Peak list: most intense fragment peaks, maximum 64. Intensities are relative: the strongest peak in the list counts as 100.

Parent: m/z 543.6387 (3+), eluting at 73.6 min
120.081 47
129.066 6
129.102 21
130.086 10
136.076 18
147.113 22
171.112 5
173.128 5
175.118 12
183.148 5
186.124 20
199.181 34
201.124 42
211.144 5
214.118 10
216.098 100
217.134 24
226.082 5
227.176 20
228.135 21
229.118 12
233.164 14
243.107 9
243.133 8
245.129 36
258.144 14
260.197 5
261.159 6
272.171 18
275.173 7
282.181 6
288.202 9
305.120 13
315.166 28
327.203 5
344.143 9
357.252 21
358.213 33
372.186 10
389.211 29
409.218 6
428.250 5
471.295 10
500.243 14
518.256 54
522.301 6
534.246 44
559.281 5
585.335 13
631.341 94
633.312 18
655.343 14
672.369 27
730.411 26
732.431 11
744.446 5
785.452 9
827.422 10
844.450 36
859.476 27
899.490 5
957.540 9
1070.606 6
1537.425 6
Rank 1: TNVPFLLNVLENQK - 99%
Elemental formula: C74H121N19O22; Mass error: +0.6 ppm; Intensity explained: 73%; Protein's organism: Psylliodes chrysocephalus; Order taken from the database: T1-N2, P4-F5
Peak identities:
Imm-F: 120.081
y1-H2O+: 129.102
y1-NH3+: 130.086
y1+: 147.113
internal-NV-CO: 186.124
internal-LL-CO: 199.181
internal-NV: 214.118
b2+: 216.098
internal-PF-CO: 217.134
internal-LL: 227.176
internal-LN: 228.135
internal-FL-CO: 233.164
internal-NQ: 243.107
internal-LE: 243.133
internal-PF: 245.129
y2-NH3+: 258.144
internal-FL: 261.159
y2+: 275.173
b3+: 315.166
internal-LNV: 327.203
internal-PFL: 358.213
y3-NH3+: 372.186
y3+: 389.211
internal-PFLL: 471.295
y4-H2O+: 500.243
y4+: 518.256
b5+: 559.281
internal-PFLLN: 585.335
y5+: 631.341
b6-NH3+: 655.343
b6+: 672.369
y6+: 730.411
b7+: 785.452
y7-NH3+: 827.422
y7+: 844.450
b8+: 899.490
y8+: 957.540
y9+: 1070.606

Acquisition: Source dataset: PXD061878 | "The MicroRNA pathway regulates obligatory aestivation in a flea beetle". The sample is from Psylliodes chrysocephalus. Sample conditions: material: whole body, adult females (pool of 4). The digestion used trypsin. Acquired on Q Exactive with HCD.